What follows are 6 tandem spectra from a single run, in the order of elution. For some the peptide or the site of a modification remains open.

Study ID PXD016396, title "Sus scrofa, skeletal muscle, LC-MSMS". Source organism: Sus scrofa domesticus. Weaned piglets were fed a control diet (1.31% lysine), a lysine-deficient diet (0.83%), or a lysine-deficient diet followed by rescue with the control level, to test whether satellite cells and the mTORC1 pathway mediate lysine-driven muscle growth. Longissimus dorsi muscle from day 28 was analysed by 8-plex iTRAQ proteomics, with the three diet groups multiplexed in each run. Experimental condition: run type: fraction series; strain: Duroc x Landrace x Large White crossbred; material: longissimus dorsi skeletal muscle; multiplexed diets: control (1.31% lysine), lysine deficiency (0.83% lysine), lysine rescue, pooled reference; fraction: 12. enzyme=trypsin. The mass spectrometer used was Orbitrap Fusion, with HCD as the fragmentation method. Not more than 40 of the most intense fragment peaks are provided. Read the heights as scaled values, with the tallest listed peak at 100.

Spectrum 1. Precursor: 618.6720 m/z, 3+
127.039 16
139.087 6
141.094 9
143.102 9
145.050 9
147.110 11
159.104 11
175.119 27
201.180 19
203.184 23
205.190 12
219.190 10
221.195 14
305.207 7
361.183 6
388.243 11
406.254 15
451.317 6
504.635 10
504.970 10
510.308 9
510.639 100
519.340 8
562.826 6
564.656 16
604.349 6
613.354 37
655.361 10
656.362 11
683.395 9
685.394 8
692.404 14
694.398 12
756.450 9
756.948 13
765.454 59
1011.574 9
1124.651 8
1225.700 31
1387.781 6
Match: none found

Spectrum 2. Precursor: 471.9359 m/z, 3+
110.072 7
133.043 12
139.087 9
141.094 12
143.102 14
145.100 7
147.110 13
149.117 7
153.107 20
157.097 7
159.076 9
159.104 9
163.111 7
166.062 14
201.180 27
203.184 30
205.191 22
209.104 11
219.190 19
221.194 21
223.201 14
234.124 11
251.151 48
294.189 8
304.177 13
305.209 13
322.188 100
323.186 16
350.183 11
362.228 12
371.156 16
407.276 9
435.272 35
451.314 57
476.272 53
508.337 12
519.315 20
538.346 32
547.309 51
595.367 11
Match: IHALPTGDASK[iTRAQ8plex] 99%
Intensity explained: 32%
Fragment assignments: {"imm H": 110.07, "b2+": 251.15, "b3-H2O+": 304.18, "b3+": 322.19, "int(PTGD)": 371.16, "a4+": 407.28, "b4+": 435.27, "y2+": 538.35}

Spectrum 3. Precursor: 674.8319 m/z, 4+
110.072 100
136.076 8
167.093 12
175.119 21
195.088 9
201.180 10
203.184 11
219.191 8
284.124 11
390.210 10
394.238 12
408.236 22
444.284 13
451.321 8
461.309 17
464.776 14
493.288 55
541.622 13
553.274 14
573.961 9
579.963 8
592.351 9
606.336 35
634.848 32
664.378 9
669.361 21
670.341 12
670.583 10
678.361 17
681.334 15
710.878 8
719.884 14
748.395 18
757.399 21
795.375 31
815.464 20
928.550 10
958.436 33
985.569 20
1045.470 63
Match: [iTRAQ8plex]-RPGAELGPEGSTGHSYNQYSQR via the M+1 peak 99%
Intensity explained: 83%
Fragment assignments: {"imm H": 110.07, "imm Y": 136.08, "int(GH-CO)": 167.09, "y1+": 175.12, "int(GH)": 195.09, "int(GPE)": 284.12, "y3+": 390.21, "b5++": 408.24, "b1+": 461.31, "b6++": 464.78, "b7++": 493.29, "y4+": 553.27, "b15+++": 579.96, "b9++": 606.34, "b10++": 634.85, "b11-H2O++": 669.36, "b11++": 678.36, "y5+": 681.33, "b12-H2O++": 719.88, "b13-H2O++": 748.40, "b13++": 757.40, "y6+": 795.38, "b5+": 815.46, "b6+": 928.55, "y7+": 958.44, "b7+": 985.57, "y8+": 1045.47}

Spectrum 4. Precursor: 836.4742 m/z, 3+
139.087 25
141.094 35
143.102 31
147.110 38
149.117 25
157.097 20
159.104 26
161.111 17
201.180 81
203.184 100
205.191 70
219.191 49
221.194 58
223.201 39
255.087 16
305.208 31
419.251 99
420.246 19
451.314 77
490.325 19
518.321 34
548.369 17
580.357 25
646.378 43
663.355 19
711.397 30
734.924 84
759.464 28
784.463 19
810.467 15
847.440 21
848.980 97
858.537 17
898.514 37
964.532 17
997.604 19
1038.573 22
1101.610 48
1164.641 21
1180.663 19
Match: [iTRAQ8plex]-NVQIVRPLEDVEVMEK[iTRAQ8plex] via the M+1 peak 99%
Intensity explained: 44%
Fragment assignments: {"b1+": 419.25, "y1+": 451.31, "a2+": 490.33, "b2+": 518.32, "y2+": 580.36, "b3+": 646.38, "y3+": 711.40, "b10++": 734.92, "b4+": 759.46, "b11++": 784.46, "y4+": 810.47, "b12++": 848.98, "b5+": 858.54, "b13++": 898.51, "b6-NH3+": 997.60, "y6+": 1038.57}

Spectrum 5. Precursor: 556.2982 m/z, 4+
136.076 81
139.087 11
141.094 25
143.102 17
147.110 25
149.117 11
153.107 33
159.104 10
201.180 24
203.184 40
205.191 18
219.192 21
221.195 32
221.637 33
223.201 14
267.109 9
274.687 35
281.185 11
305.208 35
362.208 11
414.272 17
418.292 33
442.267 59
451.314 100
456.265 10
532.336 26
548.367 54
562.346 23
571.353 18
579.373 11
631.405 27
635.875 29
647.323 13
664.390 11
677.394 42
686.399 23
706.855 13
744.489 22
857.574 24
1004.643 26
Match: [iTRAQ8plex]-HIIDQLSSGFFSPK[iTRAQ8plex] plus a calcium ion in place of two protons (+37.947 Da), site not determined 35%
Fragment assignments: {"b1++": 221.64, "y2++": 274.69, "whole tag": 305.21, "a1+": 414.27, "b1+": 442.27, "y1+": 451.31, "y5-H2O++": 456.27, "y2+": 548.37, "b9++": 647.32}

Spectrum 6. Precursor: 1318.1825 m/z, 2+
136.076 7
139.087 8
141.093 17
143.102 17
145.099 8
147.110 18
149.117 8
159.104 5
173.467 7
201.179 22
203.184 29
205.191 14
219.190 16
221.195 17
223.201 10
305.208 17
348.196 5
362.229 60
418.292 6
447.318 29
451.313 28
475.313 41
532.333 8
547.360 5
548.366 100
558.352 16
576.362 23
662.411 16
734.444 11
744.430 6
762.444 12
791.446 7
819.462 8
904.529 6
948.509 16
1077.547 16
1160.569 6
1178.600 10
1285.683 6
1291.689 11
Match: [iTRAQ8plex]-GITWGEETLM[Oxidation]EYLENPK[iTRAQ8plex] via the M+1 peak 99%
Intensity explained: 65%
Fragment assignments: {"imm Y": 136.08, "b1+": 362.23, "a2+": 447.32, "y1+": 451.31, "b2+": 475.31, "y2+": 548.37, "b3-H2O+": 558.35, "b3+": 576.36, "y3+": 662.41, "a4+": 734.44, "b4-H2O+": 744.43, "b4+": 762.44, "y4+": 791.45, "b5+": 819.46, "y5+": 904.53, "b6+": 948.51, "b7+": 1077.55, "b8-H2O+": 1160.57, "b8+": 1178.60, "prec-CH4SO++": 1285.68, "b9+": 1291.69}